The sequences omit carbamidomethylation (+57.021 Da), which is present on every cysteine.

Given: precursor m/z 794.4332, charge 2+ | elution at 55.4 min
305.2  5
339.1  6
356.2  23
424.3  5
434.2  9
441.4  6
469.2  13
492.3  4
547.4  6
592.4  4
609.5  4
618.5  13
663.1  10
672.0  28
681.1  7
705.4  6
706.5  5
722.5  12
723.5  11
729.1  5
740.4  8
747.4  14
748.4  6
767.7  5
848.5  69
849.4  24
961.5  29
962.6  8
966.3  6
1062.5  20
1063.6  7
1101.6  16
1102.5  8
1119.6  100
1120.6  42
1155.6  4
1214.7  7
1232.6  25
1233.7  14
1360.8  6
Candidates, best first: {"INQIGTITEAIEASK": "99%"}
Modified residues: none
Chemical formula: C68H118N18O25
Mass error: +0.2 ppm
Explained intensity: 88%
Bonds covered: 11 of 14
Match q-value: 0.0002
Protein match: phosphopyruvate hydratase (TCDM_04067, V5BRU1)
Position in protein: 344-358
Protein's organism: Trypanosoma cruzi
Precursor neutral mass: 1586.852 Da
Order not shown by the fragments: I1-N2, A13-K15
Ion assignments: 305.2 is y(3), 339.1 is b(3)-NH3, 356.2 is b(3), 434.2 is y(4), 441.4 is a(4), 469.2 is b(4), 547.4 is y(5), 609.5 is b(6)-H2O, 618.5 is y(6), 672.0 is y(13)-H2O^2, 681.1 is y(13)^2, 722.5 is b(7)-H2O, 740.4 is b(7), 747.4 is y(7), 748.4 is y(7) 13C, 848.5 is y(8), 849.4 is y(8) 13C, 961.5 is y(9), 962.6 is y(9) 13C, 1062.5 is y(10), 1063.6 is y(10) 13C, 1101.6 is y(11)-H2O, 1119.6 is y(11), 1120.6 is y(11) 13C, 1214.7 is y(12)-H2O, 1232.6 is y(12), 1233.7 is y(12) 13C, 1360.8 is y(13)

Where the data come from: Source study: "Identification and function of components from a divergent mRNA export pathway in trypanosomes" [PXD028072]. The sample is from Trypanosoma cruzi Dm28c. The study looks for protein interactors of the mRNA export factors TcSub2 and TceIF4AIII in Trypanosoma cruzi, to find new parts of the trypanosome mRNA maturation and export machinery. Each bait purification is paired with a wild-type control purification. The protein sample was treated with trypsin for digestion. Data were collected on LTQ Orbitrap XL ETD. Fragment masses are of low resolution, good to about 0.5 m/z.